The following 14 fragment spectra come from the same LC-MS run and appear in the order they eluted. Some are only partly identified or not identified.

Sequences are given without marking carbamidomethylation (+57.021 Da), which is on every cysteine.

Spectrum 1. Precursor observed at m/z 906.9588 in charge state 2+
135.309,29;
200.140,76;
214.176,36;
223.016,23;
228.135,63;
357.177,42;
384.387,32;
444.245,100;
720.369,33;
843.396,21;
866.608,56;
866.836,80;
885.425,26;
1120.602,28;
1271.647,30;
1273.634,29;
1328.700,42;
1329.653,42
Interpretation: NLEQGPTGSTQQKPAEK
Match confidence: fairly high, 90%
Other candidates: none in contention
Elemental formula: C75H125N23O29 | Species: Aspergillus brasiliensis
Fragment ions: 200.14 a2, 228.14 b2, 357.18 b3, 444.25 y4

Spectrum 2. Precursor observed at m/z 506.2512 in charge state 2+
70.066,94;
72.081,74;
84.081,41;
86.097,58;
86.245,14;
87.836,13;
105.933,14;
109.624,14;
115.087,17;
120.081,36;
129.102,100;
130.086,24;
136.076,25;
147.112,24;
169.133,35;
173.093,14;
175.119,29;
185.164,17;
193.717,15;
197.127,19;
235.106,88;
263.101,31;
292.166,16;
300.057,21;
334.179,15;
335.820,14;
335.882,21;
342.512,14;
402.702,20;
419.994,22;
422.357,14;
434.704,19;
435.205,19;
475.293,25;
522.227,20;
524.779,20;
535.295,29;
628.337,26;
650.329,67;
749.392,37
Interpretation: DFVDTMRK
Match confidence: fairly high, 95%
Other candidates: none in contention
Elemental formula: C43H70N12O14S | Species: Aspergillus brasiliensis
Fragment ions: 72.08 V immonium, 84.08 K-NH3 immonium, 120.08 F immonium, 129.10 y1-H2O, 130.09 y1-NH3, 147.11 y1, 235.11 a2, 263.10 b2, 334.18 a3, 535.30 y4, 650.33 y5, 749.39 y6

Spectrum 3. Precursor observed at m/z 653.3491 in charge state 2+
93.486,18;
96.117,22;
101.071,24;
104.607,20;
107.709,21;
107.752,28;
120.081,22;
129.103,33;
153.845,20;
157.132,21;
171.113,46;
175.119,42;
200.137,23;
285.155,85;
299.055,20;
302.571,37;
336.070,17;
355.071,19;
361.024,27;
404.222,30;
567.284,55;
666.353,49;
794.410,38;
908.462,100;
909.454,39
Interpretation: LGNINQVYTQR
Match confidence: high, 99%
Other candidates: none in contention
Elemental formula: C56H92N18O18 | Species: Aspergillus brasiliensis
Fragment ions: 101.07 Q immonium, 171.11 b2, 175.12 y1, 285.16 b3, 404.22 y3, 567.28 y4, 666.35 y5, 794.41 y6, 908.46 y7

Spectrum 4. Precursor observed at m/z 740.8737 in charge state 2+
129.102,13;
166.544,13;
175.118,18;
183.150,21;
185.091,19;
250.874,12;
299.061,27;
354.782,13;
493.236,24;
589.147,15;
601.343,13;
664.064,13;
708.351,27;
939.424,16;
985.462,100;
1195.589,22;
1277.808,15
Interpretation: SPTPIPGDDGQQLR
Match confidence: fairly high, 90%
Other candidates: none in contention
Elemental formula: C62H101N19O23 | Species: Aspergillus brasiliensis
Fragment ions: 175.12 y1, 185.09 b2, 493.24 y9++, 601.34 y5, 985.46 y9, 1195.59 y11

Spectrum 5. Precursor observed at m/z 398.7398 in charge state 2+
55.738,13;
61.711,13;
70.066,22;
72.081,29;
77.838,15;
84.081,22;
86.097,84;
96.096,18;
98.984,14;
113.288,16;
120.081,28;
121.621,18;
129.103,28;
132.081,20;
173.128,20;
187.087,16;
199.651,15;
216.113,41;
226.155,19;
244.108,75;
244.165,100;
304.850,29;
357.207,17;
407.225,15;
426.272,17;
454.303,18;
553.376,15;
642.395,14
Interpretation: GWVPLPK
Match confidence: fairly high, 95%
Other candidates: none in contention
Elemental formula: C40H61N9O8 | Species: Aspergillus brasiliensis
Fragment ions: 70.07 P immonium, 72.08 V immonium, 84.08 K-NH3 immonium, 86.10 L/I immonium, 129.10 y1-H2O, 216.11 a2, 226.16 y2-H2O, 244.11 b2, 244.17 y2, 454.30 y4, 553.38 y5

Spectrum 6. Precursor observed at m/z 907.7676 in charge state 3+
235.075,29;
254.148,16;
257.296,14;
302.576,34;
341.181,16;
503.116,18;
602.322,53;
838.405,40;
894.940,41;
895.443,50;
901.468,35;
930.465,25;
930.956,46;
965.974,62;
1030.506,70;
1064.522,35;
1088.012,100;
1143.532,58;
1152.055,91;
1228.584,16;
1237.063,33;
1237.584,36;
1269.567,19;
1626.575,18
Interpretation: LASM[Oxidation]QDEAAIYREYYGIEPQTTR
Match confidence: fairly high, 90%
Other candidates: none in contention
Elemental formula: C118H181N31O41S | Species: Aspergillus brasiliensis
Fragment ions: 235.08 int SM[Oxidation], 254.15 b3-H2O, 602.32 y5, 838.41 y13++, 894.94 y14++, 895.44 y14++ isotope, 901.47 y8, 930.47 y15++, 965.97 y16++, 1030.51 y17++, 1064.52 y9, 1088.01 y18++, 1143.53 y19-NH3++, 1152.06 y19++

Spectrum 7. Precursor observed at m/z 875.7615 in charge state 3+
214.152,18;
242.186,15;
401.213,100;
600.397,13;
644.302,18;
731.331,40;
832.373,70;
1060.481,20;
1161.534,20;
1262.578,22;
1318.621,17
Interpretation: IKFPSTNVPDYTTTDLTSGADPER
Match confidence: fairly high, 90%
Other candidates: none in contention
Elemental formula: C114H177N29O42 | Species: Aspergillus brasiliensis
Fragment ions: 242.19 b2, 401.21 y3, 644.30 y6, 731.33 y7, 832.37 y8, 1060.48 y10, 1161.53 y11, 1262.58 y12

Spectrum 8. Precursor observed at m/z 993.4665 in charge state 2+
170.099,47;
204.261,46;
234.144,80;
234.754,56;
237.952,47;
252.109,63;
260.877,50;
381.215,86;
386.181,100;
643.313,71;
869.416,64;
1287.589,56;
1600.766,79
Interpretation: TFHNTVDNSDVLFDFSK
Match confidence: fairly high, 90%
Other candidates: none in contention
Elemental formula: C89H128N22O30 | Species: Aspergillus brasiliensis
Fragment ions: 234.14 y2, 252.11 int HN, 381.22 y3, 386.18 b3, 643.31 y5, 869.42 y15++, 1600.77 y14

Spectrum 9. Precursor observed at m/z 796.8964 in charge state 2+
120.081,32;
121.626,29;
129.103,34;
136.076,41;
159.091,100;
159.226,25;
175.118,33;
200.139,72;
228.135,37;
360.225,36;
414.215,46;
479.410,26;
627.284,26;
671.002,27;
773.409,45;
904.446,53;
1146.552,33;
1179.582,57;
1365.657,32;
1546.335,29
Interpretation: NLWFQMGEQVNVK
Match confidence: fairly high, 90%
Other candidates: none in contention
Elemental formula: C72H109N19O20S | Species: Aspergillus brasiliensis
Fragment ions: 120.08 F immonium, 129.10 y1-H2O, 159.09 W immonium, 200.14 a2, 228.14 b2, 360.23 y3, 414.22 b3, 773.41 y7, 904.45 y8, 1179.58 y10, 1365.66 y11

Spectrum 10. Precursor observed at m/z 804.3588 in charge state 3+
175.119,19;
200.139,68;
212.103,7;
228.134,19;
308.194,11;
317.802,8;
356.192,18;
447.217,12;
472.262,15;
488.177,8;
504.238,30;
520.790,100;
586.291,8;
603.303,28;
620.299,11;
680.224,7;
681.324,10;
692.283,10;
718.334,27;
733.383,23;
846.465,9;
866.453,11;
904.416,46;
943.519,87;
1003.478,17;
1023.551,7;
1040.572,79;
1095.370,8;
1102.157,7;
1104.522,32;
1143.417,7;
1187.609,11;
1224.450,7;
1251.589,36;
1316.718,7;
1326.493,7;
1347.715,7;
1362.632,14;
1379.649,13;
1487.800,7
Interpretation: HMLGMGAEYSEM[Oxidation]DLPLTESGAR
Match confidence: very low, 30%
Other candidates: HMLGM[Oxidation]GAEYSEMDLPLTESGAR [very low, 15%]; HM[Oxidation]LGMGAEYSEMDLPLTESGAR [very low, 10%]; HMLGMGAEYSEM[Oxidation]DPLLTESGAR [very low, 5%]; other [low, 40%]
Fragment ions, taking the likeliest candidate: 175.12 y1, 472.26 y9++, 620.30 y6, 733.38 y7, 943.52 y9
Further peaks fit a co-eluting peptide: NIQFTVWDVGGQDK/2 at m/z 803.90, with 228.13 b2, 356.19 b3, 447.22 y4, 504.24 y5, 718.33 y7, 904.42 y8, 1003.48 y9, 1379.65 y12

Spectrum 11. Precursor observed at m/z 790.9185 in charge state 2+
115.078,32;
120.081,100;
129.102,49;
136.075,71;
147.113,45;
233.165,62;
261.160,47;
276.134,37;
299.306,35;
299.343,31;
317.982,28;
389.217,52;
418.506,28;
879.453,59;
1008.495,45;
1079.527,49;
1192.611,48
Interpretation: LFQLAEASFEQVAK
Match confidence: fairly high, 90%
Other candidates: none in contention
Elemental formula: C73H113N17O22 | Species: Aspergillus brasiliensis
Fragment ions: 120.08 F immonium, 129.10 y1-H2O, 147.11 y1, 233.17 a2, 261.16 b2, 276.13 int FQ, 389.22 b3, 879.45 y8, 1008.50 y9, 1079.53 y10, 1192.61 y11

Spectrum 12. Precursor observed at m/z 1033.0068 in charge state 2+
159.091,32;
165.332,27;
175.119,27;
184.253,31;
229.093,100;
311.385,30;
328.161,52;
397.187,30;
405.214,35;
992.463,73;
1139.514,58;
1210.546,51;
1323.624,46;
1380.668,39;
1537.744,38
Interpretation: NNVSIDVIAFGDLESDQTK
Match confidence: fairly high, 90%
Other candidates: none in contention
Elemental formula: C88H141N23O34 | Species: Aspergillus brasiliensis
Fragment ions: 229.09 b2, 328.16 b3, 397.19 b4-H2O, 992.46 y9, 1139.51 y10, 1210.55 y11, 1323.62 y12, 1537.74 y14

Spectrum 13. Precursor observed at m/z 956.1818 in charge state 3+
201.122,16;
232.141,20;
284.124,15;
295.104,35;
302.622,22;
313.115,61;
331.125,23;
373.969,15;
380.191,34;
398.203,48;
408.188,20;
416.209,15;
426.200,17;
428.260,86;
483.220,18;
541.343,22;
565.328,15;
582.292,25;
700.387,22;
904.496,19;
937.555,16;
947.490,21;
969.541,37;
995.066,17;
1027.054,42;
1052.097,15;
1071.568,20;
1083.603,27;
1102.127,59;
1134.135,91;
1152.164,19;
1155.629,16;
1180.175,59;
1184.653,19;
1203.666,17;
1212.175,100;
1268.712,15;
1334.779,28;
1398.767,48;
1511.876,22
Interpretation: EGGSIGVTLDIQNALGPDKSIM[Oxidation]LLPVGR
Match confidence: fairly high, 90%
Other candidates: none in contention
Elemental formula: C124H212N34O41S | Species: Aspergillus brasiliensis
Fragment ions: 201.12 int SI, 232.14 y2, 313.12 b4-H2O, 331.13 b4, 398.20 int GPDK, 426.20 b5-H2O, 428.26 y4, 483.22 b6-H2O, 541.34 y5, 582.29 b7-H2O, 904.50 y17-NH3++, 969.54 y18++, 995.07 y19-CH4SO++, 1027.05 y19++, 1083.60 y20++, 1102.13 y21-CH4SO++, 1134.14 y21++, 1180.18 y23-CH4SO++, 1203.67 y23-NH3++, 1212.18 y23++, 1268.71 y24++, 1334.78 y13-CH4SO, 1398.77 y13, 1511.88 y14

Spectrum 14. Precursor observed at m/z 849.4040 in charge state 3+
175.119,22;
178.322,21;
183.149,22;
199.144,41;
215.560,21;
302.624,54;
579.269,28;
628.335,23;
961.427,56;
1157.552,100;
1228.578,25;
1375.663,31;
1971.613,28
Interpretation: QAWNDGAFAPLFAPVYQNMSYR
Match confidence: low, 60%
Other candidates: other [low, 40%]
Fragment ions: 175.12 y1, 579.27 y9++, 961.43 b9, 1157.55 y9, 1228.58 y10, 1375.66 y11

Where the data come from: Sample from Aspergillus brasiliensis CBS 101740. Experimental condition: strain: CBS 101740; material: conidia; treatment: pulsed light; dose: 1.24 J/cm2. Protease used: trypsin. The measurements were made on Q Exactive HF.